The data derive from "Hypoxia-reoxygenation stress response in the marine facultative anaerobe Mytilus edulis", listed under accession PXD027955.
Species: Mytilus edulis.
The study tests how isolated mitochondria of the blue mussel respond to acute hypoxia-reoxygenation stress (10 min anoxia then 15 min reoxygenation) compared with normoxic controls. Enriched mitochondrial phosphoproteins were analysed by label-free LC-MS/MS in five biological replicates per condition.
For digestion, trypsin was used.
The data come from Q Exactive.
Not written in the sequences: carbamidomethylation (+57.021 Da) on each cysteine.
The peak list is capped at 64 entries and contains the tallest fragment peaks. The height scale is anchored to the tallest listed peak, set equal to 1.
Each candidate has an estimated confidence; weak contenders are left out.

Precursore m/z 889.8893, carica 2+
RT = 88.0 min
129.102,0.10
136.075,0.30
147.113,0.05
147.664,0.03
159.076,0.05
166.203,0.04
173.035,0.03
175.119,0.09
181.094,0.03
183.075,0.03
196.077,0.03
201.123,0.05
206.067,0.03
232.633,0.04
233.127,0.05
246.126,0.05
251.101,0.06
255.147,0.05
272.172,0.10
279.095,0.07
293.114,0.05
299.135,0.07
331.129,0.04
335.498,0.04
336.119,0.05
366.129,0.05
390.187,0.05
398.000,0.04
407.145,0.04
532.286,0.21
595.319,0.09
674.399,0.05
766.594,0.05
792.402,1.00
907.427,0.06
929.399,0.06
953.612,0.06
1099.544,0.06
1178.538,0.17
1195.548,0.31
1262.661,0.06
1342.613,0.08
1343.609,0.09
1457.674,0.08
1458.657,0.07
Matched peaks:
- 175.12: y1 +R
- 272.17: y2 +P
- 532.29: y4 +PY
- 792.40: y6 +PY
- 907.43: y7 +D
- 1195.55: y10 +SSN
- 1342.61: y11 +F
- 159.08: b2 +AS
- 255.15: y2-NH3
- 251.10: internal-SY
- 279.10: internal-YD
- 366.13: internal-SYD
- 136.08: immonium Y
- 1343.61: y11+i
Putative IDs:
- ASYDFSSNDPYPYPR (0.99)
Elemental formula: C81H107N19O27
Monoisotopic mass: 1777.7584 Da
Error: +3.2 ppm
Intensity explained: 60%
Bond coverage: 8 of 14
Order not fixed by the main ion series: A1-S2, Y3-D4, S6-N8, P10-Y11, P12-Y13